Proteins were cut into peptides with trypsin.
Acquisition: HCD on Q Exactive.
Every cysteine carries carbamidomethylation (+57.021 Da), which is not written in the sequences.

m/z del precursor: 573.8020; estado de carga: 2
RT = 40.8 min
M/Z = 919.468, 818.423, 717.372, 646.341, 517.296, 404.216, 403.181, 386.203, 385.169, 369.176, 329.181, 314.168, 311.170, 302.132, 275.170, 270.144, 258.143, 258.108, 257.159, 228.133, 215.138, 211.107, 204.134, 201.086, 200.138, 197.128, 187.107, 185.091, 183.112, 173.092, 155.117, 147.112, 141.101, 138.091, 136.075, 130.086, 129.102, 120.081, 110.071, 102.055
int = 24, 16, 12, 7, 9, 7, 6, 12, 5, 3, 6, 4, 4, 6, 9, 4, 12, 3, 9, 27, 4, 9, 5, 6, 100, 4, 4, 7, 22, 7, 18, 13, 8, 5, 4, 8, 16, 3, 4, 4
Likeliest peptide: NLTTAEIEQK
ID confidence: firm, 99%
PTMs: none | Theoretical neutral mass: 1145.5928 Da | Matched intensity: 79% | Bonds covered: 8 of 9 | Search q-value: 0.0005
Annotation: 102.055 (E immonium); 129.102 (y1-H2O); 130.086 (y1-NH3); 147.112 (y1); 173.092 (int(TA)); 197.128 (int(LT-H2O)); 200.138 (a2); 201.086 (int(AE)); 211.107 (b2-NH3); 215.138 (int(LT)); 228.133 (b2); 257.159 (y2-H2O); 258.108 (int(EQ)); 258.143 (y2-NH3); 275.170 (y2); 302.132 (int(TAE)); 311.170 (b3-H2O); 314.168 (int(AEI)); 329.181 (b3); 386.203 (y3-H2O); 403.181 (int(TTAE)); 404.216 (y3); 517.296 (y4); 646.341 (y5); 717.372 (y6); 818.423 (y7); 919.468 (y8)